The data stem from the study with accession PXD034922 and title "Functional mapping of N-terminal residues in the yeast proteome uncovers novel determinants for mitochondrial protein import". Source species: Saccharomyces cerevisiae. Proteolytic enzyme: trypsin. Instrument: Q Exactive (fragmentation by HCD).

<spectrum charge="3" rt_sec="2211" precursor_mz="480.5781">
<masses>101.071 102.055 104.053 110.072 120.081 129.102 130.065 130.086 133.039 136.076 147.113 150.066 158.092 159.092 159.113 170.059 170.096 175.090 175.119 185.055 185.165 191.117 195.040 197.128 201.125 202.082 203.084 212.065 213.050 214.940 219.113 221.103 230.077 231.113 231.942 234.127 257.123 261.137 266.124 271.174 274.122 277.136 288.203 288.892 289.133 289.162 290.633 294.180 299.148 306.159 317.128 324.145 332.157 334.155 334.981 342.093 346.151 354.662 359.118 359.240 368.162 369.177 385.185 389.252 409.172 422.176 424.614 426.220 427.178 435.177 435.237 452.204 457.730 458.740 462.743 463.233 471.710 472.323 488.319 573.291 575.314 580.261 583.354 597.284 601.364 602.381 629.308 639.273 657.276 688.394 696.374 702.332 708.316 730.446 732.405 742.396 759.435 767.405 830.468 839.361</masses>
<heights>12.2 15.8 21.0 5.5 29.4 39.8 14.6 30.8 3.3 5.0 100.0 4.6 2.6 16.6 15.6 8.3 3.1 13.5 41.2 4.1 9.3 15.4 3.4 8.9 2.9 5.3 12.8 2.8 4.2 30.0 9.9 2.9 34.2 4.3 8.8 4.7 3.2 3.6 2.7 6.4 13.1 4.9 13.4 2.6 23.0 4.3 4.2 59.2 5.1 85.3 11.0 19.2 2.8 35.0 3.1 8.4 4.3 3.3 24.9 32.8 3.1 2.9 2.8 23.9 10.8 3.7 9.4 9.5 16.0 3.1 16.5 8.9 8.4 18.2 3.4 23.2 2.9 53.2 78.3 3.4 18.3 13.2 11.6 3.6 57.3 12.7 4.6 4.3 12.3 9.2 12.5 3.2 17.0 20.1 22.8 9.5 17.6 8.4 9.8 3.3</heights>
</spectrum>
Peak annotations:
y1 +R 175.119
y2 +L 288.203
y3 +A 359.240
y4 +L 472.323
y5 +E 601.364
y6 +M 732.405
b2 +WH 324.145
b3 +Q 452.204
b4 +Q 580.261
b4^2 290.633
b5 +Q 708.316
b5^2 354.662
b6 +M 839.361
y1-17 158.092
y2-17 271.174
y5-18 583.354
b3-17 435.177
b5-17^2 346.151
Q immonium 101.071
E immonium 102.055
M immonium 104.053
H immonium 110.072
W immonium 159.092
Shortlist:
1. WHQQQMELALR: 0.99
Mods: none
Molecular formula: C63H98N20O17S
Calculated monoisotopic mass: 1438.7140 Da
Error: -1.0 ppm
Share of listed intensity explained: 26%
Bond coverage: 9 of 10
Protein match: General negative regulator of transcription subunit 3 (NOT3, P06102)
Neutral mass: 1438.712 Da
Probable second peptide in the scan: DNEIVTIR (2+), giving b2 230.077, b3 359.118, y3 389.252, y4 488.319, y6 730.446